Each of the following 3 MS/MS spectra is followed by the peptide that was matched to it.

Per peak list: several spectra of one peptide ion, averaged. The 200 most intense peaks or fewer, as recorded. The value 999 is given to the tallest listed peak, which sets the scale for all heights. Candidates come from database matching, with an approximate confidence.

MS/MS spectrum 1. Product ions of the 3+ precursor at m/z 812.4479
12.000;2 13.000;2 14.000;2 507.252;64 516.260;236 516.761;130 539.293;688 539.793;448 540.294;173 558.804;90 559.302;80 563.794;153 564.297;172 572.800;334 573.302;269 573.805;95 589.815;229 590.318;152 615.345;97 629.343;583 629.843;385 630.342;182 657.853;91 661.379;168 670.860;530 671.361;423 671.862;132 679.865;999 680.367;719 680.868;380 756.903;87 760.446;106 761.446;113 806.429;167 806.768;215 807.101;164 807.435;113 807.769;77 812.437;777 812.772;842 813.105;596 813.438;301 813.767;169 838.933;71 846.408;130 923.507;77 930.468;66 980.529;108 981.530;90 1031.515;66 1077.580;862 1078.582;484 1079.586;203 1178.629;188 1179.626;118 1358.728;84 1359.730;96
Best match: AELGSHVHVTILTPGYVVSNLTK
Probability correct: 90%
Backbone bonds with an ion: 9 of 22
Interpreted peaks: b10-18^2 (507.252); b10^2 (516.260); b10^2 iso1 (516.761); y10^2 (539.293); y10^2 iso1 (539.793); y10^2 iso2 (540.294); b11-18^2 (563.794); b11-18^2 iso1 (564.297); b11^2 (572.800); b11^2 iso1 (573.302); b11^2 iso2 (573.805); y11^2 (589.815); y11^2 iso1 (590.318); b12^2 (629.343); b12^2 iso1 (629.843); b12^2 iso2 (630.342); y6 (661.379); b13-18^2 (670.860); b13-18^2 iso1 (671.361); b13-18^2 iso2 (671.862); b13^2 (679.865); b13^2 iso1 (680.367); b13^2 iso2 (680.868); b15^2 (756.903); y7 (760.446); precursor-18^3 (806.429); precursor-18^3 iso1 (806.768); precursor-18^3 iso2 (807.101); precursor-18^3 iso3 (807.435); precursor^3 (812.437); precursor^3 iso1 (812.772); precursor^3 iso2 (813.105); precursor^3 iso3 (813.438); y8 (923.507); b9 (930.468); y9 (980.529); y9 iso1 (981.530); b10 (1031.515); y10 (1077.580); y10 iso1 (1078.582); y10 iso2 (1079.586); y11 (1178.629); y11 iso1 (1179.626); b13 (1358.728); b13 iso1 (1359.730)

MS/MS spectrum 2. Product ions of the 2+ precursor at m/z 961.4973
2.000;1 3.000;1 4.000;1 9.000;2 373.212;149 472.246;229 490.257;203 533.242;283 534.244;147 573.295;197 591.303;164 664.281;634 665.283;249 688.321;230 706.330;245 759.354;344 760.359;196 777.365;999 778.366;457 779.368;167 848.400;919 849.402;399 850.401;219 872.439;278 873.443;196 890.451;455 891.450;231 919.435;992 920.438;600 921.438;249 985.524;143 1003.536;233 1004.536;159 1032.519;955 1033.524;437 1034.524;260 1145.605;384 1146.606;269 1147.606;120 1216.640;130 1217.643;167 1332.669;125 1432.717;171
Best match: ATVFATDAILAALMC[Carbamidomethyl]TPR
Probability correct: 99%
Backbone bonds with an ion: 11 of 17
Interpreted peaks: y3 (373.212); b5-18 (472.246); b5 (490.257); y4 (533.242); y4 iso1 (534.244); b6 (591.303); y5 (664.281); y5 iso1 (665.283); b7-18 (688.321); b7 (706.330); b8-18 (759.354); b8-18 iso1 (760.359); b8 (777.365); b8 iso1 (778.366); b8 iso2 (779.368); y7 (848.400); y7 iso1 (849.402); y7 iso2 (850.401); b9-18 (872.439); b9-18 iso1 (873.443); b9 (890.451); b9 iso1 (891.450); y8 (919.435); y8 iso1 (920.438); y8 iso2 (921.438); b10-18 (985.524); b10 (1003.536); b10 iso1 (1004.536); y9 (1032.519); y9 iso1 (1033.524); y9 iso2 (1034.524); b12 (1145.605); b12 iso1 (1146.606); b12 iso2 (1147.606); y11 (1216.640); y11 iso1 (1217.643); y13 (1432.717)

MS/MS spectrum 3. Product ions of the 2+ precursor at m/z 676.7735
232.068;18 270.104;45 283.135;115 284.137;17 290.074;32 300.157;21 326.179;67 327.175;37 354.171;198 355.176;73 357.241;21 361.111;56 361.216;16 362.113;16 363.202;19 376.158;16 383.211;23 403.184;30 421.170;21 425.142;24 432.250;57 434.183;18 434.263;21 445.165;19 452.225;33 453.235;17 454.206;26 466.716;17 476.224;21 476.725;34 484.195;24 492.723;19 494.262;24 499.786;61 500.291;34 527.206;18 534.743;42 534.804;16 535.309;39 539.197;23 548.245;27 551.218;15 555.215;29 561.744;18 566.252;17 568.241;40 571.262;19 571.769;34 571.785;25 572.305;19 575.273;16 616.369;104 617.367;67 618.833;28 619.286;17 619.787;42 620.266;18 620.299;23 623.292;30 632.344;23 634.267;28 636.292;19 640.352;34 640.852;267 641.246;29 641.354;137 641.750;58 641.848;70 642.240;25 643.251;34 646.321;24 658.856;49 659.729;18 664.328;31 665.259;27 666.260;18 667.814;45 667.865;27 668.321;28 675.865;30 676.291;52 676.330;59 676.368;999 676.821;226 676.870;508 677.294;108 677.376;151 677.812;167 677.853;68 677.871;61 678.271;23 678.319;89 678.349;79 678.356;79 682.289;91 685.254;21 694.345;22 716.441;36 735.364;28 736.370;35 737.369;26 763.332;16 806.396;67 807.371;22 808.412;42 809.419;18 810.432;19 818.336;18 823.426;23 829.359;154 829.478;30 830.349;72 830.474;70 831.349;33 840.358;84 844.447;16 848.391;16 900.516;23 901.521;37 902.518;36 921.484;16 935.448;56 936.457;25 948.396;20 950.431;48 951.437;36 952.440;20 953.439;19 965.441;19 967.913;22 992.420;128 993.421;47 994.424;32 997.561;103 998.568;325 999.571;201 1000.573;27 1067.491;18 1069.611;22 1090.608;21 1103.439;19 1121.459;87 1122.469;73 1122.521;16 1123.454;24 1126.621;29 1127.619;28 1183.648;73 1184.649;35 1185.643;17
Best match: AC[Carbamidomethyl]EYFNNC[Carbamidomethyl]FK
Probability correct: 99%
Backbone bonds with an ion: 7 of 9
Interpreted peaks: b2 (232.068); b3 (361.111); b3 iso1 (362.113); y3 (454.206); y4-17 (551.218); y4 (568.241); y9^2 (641.246); y5-17 (665.259); y5-17 iso1 (666.260); y5 (682.289); y6 (829.359); y6 iso1 (830.349); y6 iso2 (831.349); y7 (992.420); y7 iso1 (993.421); y7 iso2 (994.424); y8-18 (1103.439); y8 (1121.459); y8 iso1 (1122.469); y8 iso2 (1123.454)

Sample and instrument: The biological material was derived from Zea mays. These are CID spectra.